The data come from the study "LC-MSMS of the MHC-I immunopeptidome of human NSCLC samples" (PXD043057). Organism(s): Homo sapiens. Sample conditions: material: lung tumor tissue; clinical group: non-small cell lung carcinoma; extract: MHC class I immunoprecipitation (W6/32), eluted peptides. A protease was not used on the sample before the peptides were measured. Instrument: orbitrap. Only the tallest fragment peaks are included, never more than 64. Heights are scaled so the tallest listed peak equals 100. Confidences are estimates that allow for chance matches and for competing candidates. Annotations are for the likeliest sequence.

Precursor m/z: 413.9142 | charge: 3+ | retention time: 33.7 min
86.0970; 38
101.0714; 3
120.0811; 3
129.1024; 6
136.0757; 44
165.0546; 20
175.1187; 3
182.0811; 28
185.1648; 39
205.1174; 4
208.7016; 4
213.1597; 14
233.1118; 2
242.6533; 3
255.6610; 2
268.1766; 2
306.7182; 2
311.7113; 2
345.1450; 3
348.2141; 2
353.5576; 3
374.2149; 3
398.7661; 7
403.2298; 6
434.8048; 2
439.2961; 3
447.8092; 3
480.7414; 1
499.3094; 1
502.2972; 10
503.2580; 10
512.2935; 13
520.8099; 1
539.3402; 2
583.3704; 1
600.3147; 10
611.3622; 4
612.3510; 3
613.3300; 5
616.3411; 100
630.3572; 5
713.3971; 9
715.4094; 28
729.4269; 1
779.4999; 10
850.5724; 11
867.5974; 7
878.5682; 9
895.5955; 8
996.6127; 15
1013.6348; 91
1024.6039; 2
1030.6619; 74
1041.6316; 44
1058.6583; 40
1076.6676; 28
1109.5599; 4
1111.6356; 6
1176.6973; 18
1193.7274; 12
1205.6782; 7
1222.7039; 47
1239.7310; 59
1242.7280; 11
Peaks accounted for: 86.0970: imm(L/I), 136.0757: imm(Y), 182.0811: y1, 255.6610: b4-NH3++, 268.1766: b2-NH3, 311.7113: b5-H2O++, 345.1450: y2, 398.7661: b6++, 439.2961: b7-H2O++, 600.3147: y4, 713.3971: y5, 779.4999: b6-NH3, 867.5974: a7, 878.5682: b7-NH3, 895.5955: b7, 1030.6619: a8, 1041.6316: b8-NH3, 1058.6583: b8, 1111.6356: y8, 1239.7310: parent
Matches: {"KRNKLRVYY": 0.99}
Elemental formula: C57H94N18O13
Calculated mass: 1238.7248 Da
Error: -3.2 ppm
Explained intensity: 42%
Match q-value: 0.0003
Precursor neutral mass: 1238.721 Da
Stretches of unproven order: R2-K4